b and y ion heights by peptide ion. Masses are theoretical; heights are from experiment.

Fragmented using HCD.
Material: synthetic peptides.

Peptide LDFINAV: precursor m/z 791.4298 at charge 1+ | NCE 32
189.123 5 y2+
229.118 41 b2+
303.166 10 y3+
376.187 100 b3+
416.250 2 y4+
489.271 7 b4+
603.314 4 b5+
674.351 11 b6+

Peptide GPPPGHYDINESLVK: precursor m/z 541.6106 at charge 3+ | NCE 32
136.074 3 immonium Y
147.113 12 y1+
155.081 29 b2+
246.181 12 y2+
252.134 3 b3+
359.265 2 y3+
446.297 4 y4+
575.340 2 y5+
609.312 9 y10++
637.822 4 y11++
686.349 30 y12++
689.383 4 y6+
734.875 100 y13++
802.467 4 y7+
917.494 4 y8+
1080.557 6 y9+
1274.638 2 y11+
1371.690 1 y12+

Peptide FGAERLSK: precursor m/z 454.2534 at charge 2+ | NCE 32
147.113 10 y1+
205.097 26 b2+
234.145 7 y2+
276.134 4 b3+
347.229 2 y3+
352.208 8 y6++
380.719 25 y7++
503.330 8 y4+
561.278 8 b5+
674.362 4 b6+
703.410 34 y6+
760.431 100 y7+

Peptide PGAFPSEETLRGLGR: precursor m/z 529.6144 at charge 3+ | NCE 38
155.081 34 b2+
175.119 10 y1+
226.119 47 b3+
232.140 2 y2+
373.187 3 b4+
386.743 7 y7++
402.246 9 y4+
451.264 10 y8++
515.786 3 y9++
559.302 11 y10++
607.828 100 y11++
681.362 21 y12++
716.881 15 y13++
745.392 48 y14++
1117.596 1 y10+
1214.649 1 y11+

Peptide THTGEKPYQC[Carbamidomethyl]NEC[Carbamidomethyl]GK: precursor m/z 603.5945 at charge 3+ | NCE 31
147.113 8 y1+
204.134 13 y2+
239.114 100 b2+
340.162 16 b3+
364.165 19 y3+
526.226 11 b5+
578.232 10 y9++
642.279 6 y10++
735.311 21 y12++
767.281 18 y6+
785.835 93 y13++
895.340 14 y7+
1058.403 8 y8+
1155.456 37 y9+

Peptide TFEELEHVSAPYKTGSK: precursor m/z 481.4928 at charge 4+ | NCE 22
249.123 22 b2+
390.716 6 y7++
392.214 4 y4+
469.751 2 y9++
472.921 4 y13+++
515.935 10 y14+++
519.285 2 y10++
558.949 100 y15+++
587.814 4 y11++
607.972 30 y16+++
652.336 2 y12++
708.878 4 y13++
773.399 4 y14++
780.425 2 y7+